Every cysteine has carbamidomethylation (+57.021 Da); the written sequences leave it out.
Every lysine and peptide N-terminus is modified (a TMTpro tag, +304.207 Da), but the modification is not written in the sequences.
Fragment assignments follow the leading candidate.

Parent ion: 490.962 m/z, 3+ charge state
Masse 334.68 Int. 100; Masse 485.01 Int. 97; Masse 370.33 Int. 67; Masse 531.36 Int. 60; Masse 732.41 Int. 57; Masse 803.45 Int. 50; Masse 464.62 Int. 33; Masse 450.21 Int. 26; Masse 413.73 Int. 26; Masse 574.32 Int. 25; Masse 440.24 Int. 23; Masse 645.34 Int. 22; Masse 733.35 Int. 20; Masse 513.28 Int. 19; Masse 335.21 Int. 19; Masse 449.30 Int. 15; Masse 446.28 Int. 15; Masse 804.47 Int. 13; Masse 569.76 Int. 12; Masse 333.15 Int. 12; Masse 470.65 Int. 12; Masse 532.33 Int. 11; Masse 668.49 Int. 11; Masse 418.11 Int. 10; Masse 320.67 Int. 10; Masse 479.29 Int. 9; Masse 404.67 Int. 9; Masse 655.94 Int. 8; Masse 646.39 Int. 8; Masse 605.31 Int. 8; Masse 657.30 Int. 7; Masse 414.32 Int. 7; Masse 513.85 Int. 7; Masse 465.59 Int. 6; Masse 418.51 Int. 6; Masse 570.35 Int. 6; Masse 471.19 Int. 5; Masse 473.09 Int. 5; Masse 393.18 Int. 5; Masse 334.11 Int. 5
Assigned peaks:
333.15  y3 +ASR
446.28  y4 +L
574.32  y5 +Q
645.34  y6 +A
732.41  y7 +S
803.45  y8 +A
470.65  y9^2+ +H
531.36  b2 +IL
668.49  b3 +H
334.68  b3^2+
370.33  b4^2+ +A
413.73  b5^2+ +S
449.30  b6^2+ +A
569.76  b8^2+ +QL
605.31  b9^2+ +A
393.18  y8-H2O^2+
440.24  b6-H2O^2+
513.28  b7^2+ or b2-H2O
485.01  precursor-H2O^3+
532.33  b2 iso1
646.39  y6 iso1
733.35  y7 iso1
804.47  y8 iso1
Interpretation: ILHASAQLASR
Assignment confidence: 0.99
Competing matches: none
Matched intensity: 79%
Bonds covered: 8 of 10
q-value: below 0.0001
Source protein: Transcriptional regulator, TetR family (KY5_2384, A0A291Q721)
Residues: 26-36
Organism: Streptomyces formicae
Stretches of unproven order: I1-L2, S10-R11

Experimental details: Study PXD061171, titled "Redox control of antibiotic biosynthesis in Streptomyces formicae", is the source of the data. This sample is of Streptomyces formicae origin. Conditions of this sample: material: whole-cell biomass; medium: SFM agar; time: 5 days growth. For digestion, trypsin was used. Fragmentation was carried out by CID, with Orbitrap Eclipse as the instrument. Low-resolution MS/MS; allow 0.5 m/z on fragment masses.